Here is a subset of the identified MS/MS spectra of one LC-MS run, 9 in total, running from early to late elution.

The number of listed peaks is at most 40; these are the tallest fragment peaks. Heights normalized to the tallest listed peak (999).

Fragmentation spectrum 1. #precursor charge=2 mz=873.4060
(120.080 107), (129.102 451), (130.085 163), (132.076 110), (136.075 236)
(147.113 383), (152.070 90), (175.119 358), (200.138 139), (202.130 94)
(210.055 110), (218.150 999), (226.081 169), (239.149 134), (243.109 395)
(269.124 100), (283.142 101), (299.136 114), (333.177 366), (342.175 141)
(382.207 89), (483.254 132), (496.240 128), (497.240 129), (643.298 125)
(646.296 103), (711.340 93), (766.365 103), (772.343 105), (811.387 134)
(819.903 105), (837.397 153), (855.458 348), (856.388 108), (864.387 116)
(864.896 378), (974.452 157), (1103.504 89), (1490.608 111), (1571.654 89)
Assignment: VREEEEHAFANMQR
Reliability: probable
PTMs: none
Calculated monoisotopic mass: 1744.7951 Da
Explained intensity: 30%
Cleavages seen: 6 of 13
Fragment ions:
mz,ion
120.080,imm F
175.119,y1
239.149,b2-17
496.240,b4-18
497.240,b4-17
643.298,b5
766.365,y6
772.343,b6
837.397,y7
864.387,p-18(2+)
864.896,p-17(2+)
974.452,y8
1103.504,y9
1490.608,y12
1571.654,b13

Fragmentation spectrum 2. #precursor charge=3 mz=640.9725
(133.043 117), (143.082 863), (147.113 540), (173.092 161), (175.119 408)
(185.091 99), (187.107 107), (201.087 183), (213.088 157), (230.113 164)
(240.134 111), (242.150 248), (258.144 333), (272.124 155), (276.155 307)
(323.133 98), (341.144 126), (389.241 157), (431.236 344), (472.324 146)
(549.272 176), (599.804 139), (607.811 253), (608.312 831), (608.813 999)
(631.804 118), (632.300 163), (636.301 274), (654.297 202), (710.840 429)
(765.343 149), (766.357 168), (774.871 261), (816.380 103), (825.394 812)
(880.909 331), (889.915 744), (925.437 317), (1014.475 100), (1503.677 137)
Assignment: AAETQLREEQESC[+57.0215]LEK
Reliability: secure
PTMs: carbamidomethylation on C13
Calculated monoisotopic mass: 1919.8895 Da
Explained intensity: 62%
Cleavages seen: 12 of 15
Fragment ions:
mz,ion
133.043,imm C(cam)
143.082,b2
147.113,y1
173.092,int. AE-28
201.087,int. AE
230.113,int. TQ
242.150,int. QL
258.144,y2-18
272.124,b3
276.155,y2
389.241,y3
549.272,y4
636.301,y5
654.297,y10(2+)
710.840,y11(2+)
765.343,y6
766.357,y12-17(2+)
774.871,y12(2+)
816.380,y13-18(2+)
825.394,y13(2+)
880.909,y14-18(2+)
889.915,y14(2+)
925.437,y15(2+)

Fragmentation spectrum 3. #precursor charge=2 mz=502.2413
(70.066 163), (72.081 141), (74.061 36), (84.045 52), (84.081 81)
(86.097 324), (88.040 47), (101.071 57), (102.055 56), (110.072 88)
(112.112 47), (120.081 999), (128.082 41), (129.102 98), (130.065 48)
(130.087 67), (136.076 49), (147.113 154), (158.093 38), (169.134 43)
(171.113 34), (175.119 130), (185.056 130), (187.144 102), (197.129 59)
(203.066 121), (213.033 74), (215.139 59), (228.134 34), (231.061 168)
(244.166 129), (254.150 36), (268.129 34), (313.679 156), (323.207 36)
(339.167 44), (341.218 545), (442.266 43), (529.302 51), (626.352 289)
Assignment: DDFPSTPPK
Reliability: secure
PTMs: none
Calculated monoisotopic mass: 1002.4658 Da
Explained intensity: 65%
Cleavages seen: 7 of 8
Fragment ions:
mz,ion
70.066,imm P
74.061,imm T
84.081,imm K-17
88.040,a1
120.081,imm F
129.102,y1-18
130.087,y1-17
147.113,y1
203.066,a2
231.061,b2
244.166,y2
313.679,y6(2+)
323.207,y3-18
341.218,y3
442.266,y4
529.302,y5
626.352,y6

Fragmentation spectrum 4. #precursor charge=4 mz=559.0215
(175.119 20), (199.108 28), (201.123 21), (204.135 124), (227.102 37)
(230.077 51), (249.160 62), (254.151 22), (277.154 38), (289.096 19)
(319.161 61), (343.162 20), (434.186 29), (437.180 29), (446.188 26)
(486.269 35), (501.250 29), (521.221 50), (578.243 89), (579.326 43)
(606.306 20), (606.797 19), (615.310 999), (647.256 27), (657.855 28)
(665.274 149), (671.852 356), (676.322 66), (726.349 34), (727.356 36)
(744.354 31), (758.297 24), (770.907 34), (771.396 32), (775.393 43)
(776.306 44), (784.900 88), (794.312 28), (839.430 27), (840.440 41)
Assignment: LRDETETRIDLPESGSDDGK
Reliability: secure
PTMs: none
Calculated monoisotopic mass: 2232.0506 Da
Explained intensity: 78%
Cleavages seen: 11 of 19
Fragment ions:
mz,ion
199.108,int. PE-28
204.135,y2
227.102,int. PE
319.161,y3
434.186,y4
437.180,y9-18(2+)
446.188,y9(2+)
486.269,int. TRID
501.250,b8(2+)
521.221,y5
578.243,y6
606.306,b10-18(2+)
606.797,b10-17(2+)
615.310,b5
665.274,y7
671.852,b11(2+)
726.349,b6-18
744.354,b6
776.306,y8-18
784.900,b13(2+)
794.312,y8

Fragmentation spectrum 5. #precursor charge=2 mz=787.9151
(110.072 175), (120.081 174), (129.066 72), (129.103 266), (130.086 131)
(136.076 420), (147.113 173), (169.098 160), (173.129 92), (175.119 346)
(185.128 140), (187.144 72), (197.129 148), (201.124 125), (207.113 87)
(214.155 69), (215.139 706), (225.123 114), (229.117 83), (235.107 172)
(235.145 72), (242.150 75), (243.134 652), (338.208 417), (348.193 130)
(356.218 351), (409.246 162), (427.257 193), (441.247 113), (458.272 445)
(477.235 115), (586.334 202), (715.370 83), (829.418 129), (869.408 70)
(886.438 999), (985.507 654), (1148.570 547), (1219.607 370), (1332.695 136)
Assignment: EILAYVGNEQPSVR
Reliability: secure
PTMs: none
Calculated monoisotopic mass: 1573.8100 Da
Explained intensity: 79%
Cleavages seen: 10 of 13
Fragment ions:
mz,ion
136.076,imm Y
175.119,y1
185.128,int. LA
207.113,int. AY-28
215.139,a2
225.123,b2-18
235.107,int. AY
243.134,b2
338.208,b3-18
348.193,int. LAY
356.218,b3
409.246,b4-18
427.257,b4
441.247,y4-17
458.272,y4
586.334,y5
715.370,y6
829.418,y7
869.408,y8-17
886.438,y8
985.507,y9
1148.570,y10
1219.607,y11
1332.695,y12

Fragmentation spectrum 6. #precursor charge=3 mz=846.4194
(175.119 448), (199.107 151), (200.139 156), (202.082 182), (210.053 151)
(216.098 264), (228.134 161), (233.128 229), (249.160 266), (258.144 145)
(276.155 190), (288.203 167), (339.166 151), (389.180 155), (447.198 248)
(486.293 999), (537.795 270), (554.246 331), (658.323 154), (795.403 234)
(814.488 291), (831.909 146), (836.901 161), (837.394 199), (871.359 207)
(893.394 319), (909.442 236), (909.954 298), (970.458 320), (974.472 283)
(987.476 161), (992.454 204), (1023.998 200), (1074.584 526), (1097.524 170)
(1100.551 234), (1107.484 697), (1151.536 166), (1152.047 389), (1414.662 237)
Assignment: HVHFEGADVDPTGTPYGASIPIEK
Reliability: probable
PTMs: none
Calculated monoisotopic mass: 2536.2234 Da
Explained intensity: 41%
Cleavages seen: 6 of 23
Fragment ions:
mz,ion
216.098,int. GAS
258.144,y2-18
276.155,y2
389.180,int. PYGA
447.198,b8(2+)
486.293,y4
537.795,y10(2+)
554.246,b10(2+)
893.394,b8
992.454,b9
1074.584,y10
1107.484,b10

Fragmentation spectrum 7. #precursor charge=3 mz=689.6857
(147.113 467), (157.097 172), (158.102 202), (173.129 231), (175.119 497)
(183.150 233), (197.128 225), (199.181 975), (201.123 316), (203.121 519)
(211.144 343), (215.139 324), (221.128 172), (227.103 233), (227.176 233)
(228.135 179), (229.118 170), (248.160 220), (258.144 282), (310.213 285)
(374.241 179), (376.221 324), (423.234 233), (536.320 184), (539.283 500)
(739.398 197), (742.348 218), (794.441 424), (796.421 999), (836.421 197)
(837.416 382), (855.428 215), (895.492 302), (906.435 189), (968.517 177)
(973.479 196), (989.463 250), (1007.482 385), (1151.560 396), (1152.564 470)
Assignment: ATLHLEDGSTFVGSIYGATK
Reliability: secure
PTMs: none
Calculated monoisotopic mass: 2066.0320 Da
Explained intensity: 37%
Cleavages seen: 10 of 19
Fragment ions:
mz,ion
147.113,y1
248.160,y2
258.144,int. GSI
376.221,y4
423.234,b4
536.320,b5
539.283,y5
739.398,y7
796.421,y8
837.416,b8
895.492,y9
906.435,b9-18
1007.482,b10-18

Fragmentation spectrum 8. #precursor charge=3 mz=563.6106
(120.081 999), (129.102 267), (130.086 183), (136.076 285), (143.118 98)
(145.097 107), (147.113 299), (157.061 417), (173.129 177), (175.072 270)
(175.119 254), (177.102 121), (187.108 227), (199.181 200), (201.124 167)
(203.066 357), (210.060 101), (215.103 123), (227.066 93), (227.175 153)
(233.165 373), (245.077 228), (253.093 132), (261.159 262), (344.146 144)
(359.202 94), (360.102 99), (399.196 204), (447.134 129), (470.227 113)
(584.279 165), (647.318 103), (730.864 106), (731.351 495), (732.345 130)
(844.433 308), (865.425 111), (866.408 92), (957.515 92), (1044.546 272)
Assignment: SDEDVVSIIFNAHDK
Reliability: secure
PTMs: none
Calculated monoisotopic mass: 1687.8053 Da
Explained intensity: 75%
Cleavages seen: 9 of 14
Fragment ions:
mz,ion
120.081,imm F
129.102,y1-18
130.086,y1-17
147.113,y1
173.129,int. SI-28
175.072,a2
187.108,int. VS
199.181,int. II-28
201.124,int. SI
203.066,b2
215.103,int. DV
227.066,int. DE-18
227.175,int. II
233.165,int. IF-28
245.077,int. DE
253.093,int. HD
261.159,int. IF
344.146,int. EDV
360.102,int. DED
399.196,y3
447.134,b4
584.279,y5
731.351,y6
844.433,y7
957.515,y8
1044.546,y9

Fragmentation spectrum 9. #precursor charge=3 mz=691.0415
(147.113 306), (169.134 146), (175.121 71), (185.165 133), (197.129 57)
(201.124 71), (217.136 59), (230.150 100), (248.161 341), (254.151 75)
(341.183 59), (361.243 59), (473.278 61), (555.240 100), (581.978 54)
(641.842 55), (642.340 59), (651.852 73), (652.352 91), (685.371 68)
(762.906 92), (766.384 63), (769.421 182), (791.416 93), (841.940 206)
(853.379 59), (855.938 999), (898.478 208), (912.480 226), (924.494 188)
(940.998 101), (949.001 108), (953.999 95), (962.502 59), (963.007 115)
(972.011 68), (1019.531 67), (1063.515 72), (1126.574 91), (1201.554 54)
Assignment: VIDRLGDEIDRIEGEITK
Reliability: secure
PTMs: none
Calculated monoisotopic mass: 2070.0957 Da
Explained intensity: 64%
Cleavages seen: 9 of 17
Fragment ions:
mz,ion
147.113,y1
185.165,a2
230.150,y2-18
248.161,y2
361.243,y3
473.278,y8(2+)
581.978,y15(3+)
641.842,b11(2+)
642.340,b11(2+) M+1
651.852,y11(2+)
652.352,y11(2+) M+1
685.371,p-17(3+)
762.906,b13(2+)
769.421,b7
791.416,b14(2+)
855.938,b15(2+)
912.480,b16(2+)
953.999,b17-18(2+)
963.007,b17(2+)
1126.574,b10

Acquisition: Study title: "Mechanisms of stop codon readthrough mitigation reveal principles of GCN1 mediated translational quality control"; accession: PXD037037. Species in the dataset: Caenorhabditis elegans and Homo sapiens. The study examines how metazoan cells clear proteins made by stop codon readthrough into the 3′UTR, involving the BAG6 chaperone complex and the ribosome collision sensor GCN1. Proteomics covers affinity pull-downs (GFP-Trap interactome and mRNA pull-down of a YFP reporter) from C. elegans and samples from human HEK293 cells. The peptides come from proteins digested with trypsin. Spectra were acquired by HCD fragmentation; the instrument was Q Exactive HF.